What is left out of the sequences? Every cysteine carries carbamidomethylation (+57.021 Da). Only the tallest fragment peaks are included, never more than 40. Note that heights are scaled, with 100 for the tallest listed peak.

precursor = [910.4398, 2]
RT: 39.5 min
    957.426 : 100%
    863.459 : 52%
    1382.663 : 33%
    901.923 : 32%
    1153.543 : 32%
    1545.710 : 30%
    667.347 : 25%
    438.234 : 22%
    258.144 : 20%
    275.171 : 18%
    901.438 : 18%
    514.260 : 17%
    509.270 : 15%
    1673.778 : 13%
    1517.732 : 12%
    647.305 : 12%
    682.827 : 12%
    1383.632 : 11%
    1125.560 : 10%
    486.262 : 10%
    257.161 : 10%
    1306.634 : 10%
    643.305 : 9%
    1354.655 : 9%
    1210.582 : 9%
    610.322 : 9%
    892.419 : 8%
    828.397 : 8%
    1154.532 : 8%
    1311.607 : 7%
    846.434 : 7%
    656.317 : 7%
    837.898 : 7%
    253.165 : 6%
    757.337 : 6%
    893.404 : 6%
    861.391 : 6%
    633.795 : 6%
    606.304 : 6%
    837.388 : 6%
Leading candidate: LREDENAEPVGTAYQK
Match confidence: secure, 99%
Molecular formula: C77H122N22O29
Monoisotopic mass: 1818.8748 Da
Mass error: -5.4 ppm
Backbone bonds with an ion: 11 of 15
Measured neutral mass: 1818.865 Da
Order not fixed by the main ion series: L1-D4, P9-V10
Fragment matches: y2 (275.171); y3 (438.234); y4 (509.270); y5 (610.322); y6 (667.347); y8 (863.459); y12 (1306.634); b4 (514.260); b5 (643.305); b6 (757.337); b7 (828.397); b8 (957.426); b10 (1153.543); b11 (1210.582); b12 (1311.607); b12(2+) (656.317); b13 (1382.663); b14 (1545.710); b15 (1673.778); b15(2+) (837.388); y2-H2O (257.161); y2-NH3 (258.144); y8-NH3 (846.434); b2-NH3 (253.165); b12-H2O(2+) (647.305); b13-H2O(2+) (682.827); a10 (1125.560); a13 (1354.655); precursor-H2O(2+) (901.438); precursor-NH3(2+) (901.923)

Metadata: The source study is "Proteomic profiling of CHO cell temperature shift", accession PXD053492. The sample was taken from Cricetulus griseus. Conditions of this sample: strain: CHO-K1 (monoclonal antibody producing); material: cells; medium: SFM-II; treatment: 37 °C (no shift). The enzyme used for digestion was trypsin. Instrument: Orbitrap Eclipse; fragmentation: HCD.